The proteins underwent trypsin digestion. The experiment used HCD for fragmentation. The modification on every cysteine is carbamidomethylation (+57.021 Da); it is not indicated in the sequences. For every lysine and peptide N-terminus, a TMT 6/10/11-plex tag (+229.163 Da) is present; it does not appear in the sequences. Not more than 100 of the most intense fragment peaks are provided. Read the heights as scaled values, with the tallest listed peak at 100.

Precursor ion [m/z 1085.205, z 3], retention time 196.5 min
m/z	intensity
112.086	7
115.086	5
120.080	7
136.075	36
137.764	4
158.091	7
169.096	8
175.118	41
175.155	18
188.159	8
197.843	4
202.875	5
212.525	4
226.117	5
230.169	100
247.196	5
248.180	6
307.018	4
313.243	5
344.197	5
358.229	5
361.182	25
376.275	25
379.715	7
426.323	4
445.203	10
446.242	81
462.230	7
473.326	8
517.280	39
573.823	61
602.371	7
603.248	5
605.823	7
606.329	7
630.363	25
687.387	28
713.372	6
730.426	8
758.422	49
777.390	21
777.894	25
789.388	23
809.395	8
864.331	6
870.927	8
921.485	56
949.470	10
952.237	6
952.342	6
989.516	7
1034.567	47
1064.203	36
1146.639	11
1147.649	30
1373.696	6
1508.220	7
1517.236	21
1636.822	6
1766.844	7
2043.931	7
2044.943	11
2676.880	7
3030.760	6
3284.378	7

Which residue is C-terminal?
It is arginine (R).

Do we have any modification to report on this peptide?
Yes, list oxidation on M21.

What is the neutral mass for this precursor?
Multiplying (m/z − 1.00728) by 3 gives a neutral mass of 3252.593 Da.

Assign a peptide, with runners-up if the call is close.
TDALGAYLLTSDADEYDKPFM[+15.9949]TGER
Chance of being right: 99%
Alternatives: none in contention

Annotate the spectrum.
230.169 = intact tag | 446.242 = b(2) | 573.823 = y(8)-64^2+ | 921.485 = b(7) | 758.422 = b(6) | 1034.567 = b(8) | 175.118 = y(1) | 517.280 = b(3) | 136.075 = imm(Y) | 1147.649 = b(9) | 687.387 = b(5) | 630.363 = b(4) | 361.182 = y(3) | 777.894 = y(11)-64^2+ M+1 | 789.388 = y(7)-64 | 777.390 = y(11)-64^2+ | 1146.639 = y(8)-64 | 445.203 = y(4)-17 | 730.426 = a(6) | 809.395 = y(11)^2+ | 606.329 = y(8)^2+ M+1 | 120.080 = imm(F) | 462.230 = y(4) | 605.823 = y(8)^2+ | 158.091 = y(1)-17 | 602.371 = a(4) | 112.086 = imm(R-17) | 1636.822 = b(14)

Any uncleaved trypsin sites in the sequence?
There are none.